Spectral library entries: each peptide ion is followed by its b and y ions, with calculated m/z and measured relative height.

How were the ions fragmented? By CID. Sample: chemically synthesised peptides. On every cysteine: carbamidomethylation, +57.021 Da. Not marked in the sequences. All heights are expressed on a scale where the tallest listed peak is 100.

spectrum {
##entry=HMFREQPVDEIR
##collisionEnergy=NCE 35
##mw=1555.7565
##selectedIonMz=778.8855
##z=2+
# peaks
269.107; 6 "b(2)"
288.203; 36 "y(2)"
417.246; 46 "y(3)"
513.253; 2 "b(8)++"
532.273; 3 "y(4)"
570.766; 6 "b(9)++"
571.302; 1 "y(9)++"
572.276; 6 "b(4)"
631.341; 3 "y(5)"
635.288; 13 "b(10)++"
644.836; 5 "y(10)++"
691.830; 5 "b(11)++"
701.319; 12 "b(5)"
710.356; 4 "y(11)++"
728.394; 12 "y(6)"
829.377; 13 "b(6)"
856.452; 8 "y(7)"
926.430; 1 "b(7)"
985.495; 11 "y(8)"
1025.499; 7 "b(8)"
1140.526; 100 "b(9)"
1141.596; 46 "y(9)"
1269.568; 48 "b(10)"
1382.652; 13 "b(11)"
}

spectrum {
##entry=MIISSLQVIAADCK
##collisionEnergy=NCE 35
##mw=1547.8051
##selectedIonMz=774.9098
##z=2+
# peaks
245.132; 9 "b(2)"
307.143; 33 "y(2)"
358.216; 9 "b(3)"
422.170; 45 "y(3)"
445.248; 5 "b(4)"
493.208; 61 "y(4)"
532.280; 6 "b(5)"
552.790; 1 "y(10)++"
564.245; 100 "y(5)"
596.306; 2 "y(11)++"
645.364; 12 "b(6)"
652.848; 46 "y(12)++"
677.329; 57 "y(6)"
709.390; 5 "y(13)++"
872.491; 38 "b(8)"
904.456; 52 "y(8)"
985.575; 44 "b(9)"
1017.540; 27 "y(9)"
1056.612; 36 "b(10)"
1104.572; 23 "y(10)"
1127.649; 36 "b(11)"
1191.604; 49 "y(11)"
1242.676; 10 "b(12)"
1304.688; 25 "y(12)"
1402.707; 3 "b(13)"
}

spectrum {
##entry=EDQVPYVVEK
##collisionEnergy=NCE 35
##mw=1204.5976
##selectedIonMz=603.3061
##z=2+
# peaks
276.155; 2 "y(2)"
367.708; 2 "y(6)++"
373.135; 8 "b(3)"
375.224; 6 "y(3)"
472.204; 22 "b(4)"
474.292; 2 "y(4)"
481.271; 3 "y(8)++"
637.356; 2 "y(5)"
734.408; 100 "y(6)"
831.388; 2 "b(7)"
833.477; 12 "y(7)"
930.457; 2 "b(8)"
961.535; 3 "y(8)"
}